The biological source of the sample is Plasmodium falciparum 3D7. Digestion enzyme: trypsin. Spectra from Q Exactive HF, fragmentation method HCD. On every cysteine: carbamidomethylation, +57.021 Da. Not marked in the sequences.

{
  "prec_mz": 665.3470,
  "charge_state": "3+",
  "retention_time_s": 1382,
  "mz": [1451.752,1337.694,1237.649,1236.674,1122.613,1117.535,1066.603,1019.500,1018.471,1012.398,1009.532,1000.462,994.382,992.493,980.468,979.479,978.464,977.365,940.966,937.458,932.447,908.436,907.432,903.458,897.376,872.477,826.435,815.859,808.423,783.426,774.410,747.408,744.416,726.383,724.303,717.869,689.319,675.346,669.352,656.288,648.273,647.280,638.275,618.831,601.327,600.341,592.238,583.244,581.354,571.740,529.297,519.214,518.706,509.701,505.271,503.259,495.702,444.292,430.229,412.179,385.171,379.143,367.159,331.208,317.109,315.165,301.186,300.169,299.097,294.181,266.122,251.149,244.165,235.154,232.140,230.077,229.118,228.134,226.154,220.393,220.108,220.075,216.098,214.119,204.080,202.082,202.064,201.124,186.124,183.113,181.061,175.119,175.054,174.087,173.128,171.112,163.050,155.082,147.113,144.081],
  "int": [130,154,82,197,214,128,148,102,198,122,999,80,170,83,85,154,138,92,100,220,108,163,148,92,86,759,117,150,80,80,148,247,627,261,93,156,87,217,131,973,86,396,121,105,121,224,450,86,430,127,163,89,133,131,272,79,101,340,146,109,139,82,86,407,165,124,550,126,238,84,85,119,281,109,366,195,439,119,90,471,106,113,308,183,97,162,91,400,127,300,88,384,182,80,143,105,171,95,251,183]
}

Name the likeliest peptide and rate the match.
- IDNSLNTNIHQYHIVGR [99%]

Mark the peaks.
175.119 [y1+]; 201.124 [a2+]; 229.118 [b2+]; 232.140 [y2+]; 299.097 [int(DNS-H2O)]; 315.165 [a3+]; 317.109 [int(DNS)]; 331.208 [y3+]; 412.179 [b4-H2O+]; 444.292 [y4+]; 505.271 [y8++]; 581.354 [y5+]; 618.831 [y10++]; 669.352 [y11++]; 717.869 [y12-NH3++]; 726.383 [y12++]; 744.416 [y6+]; 774.410 [y13-NH3++]; 826.435 [y14++]; 872.477 [y7+]; 932.447 [y16-NH3++]; 940.966 [y16++]; 992.493 [y8-NH3+]; 1009.532 [y8+]; 1122.613 [y9+]; 1236.674 [y10+]; 1337.694 [y11+]; 1451.752 [y12+]

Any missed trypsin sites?
No site was missed.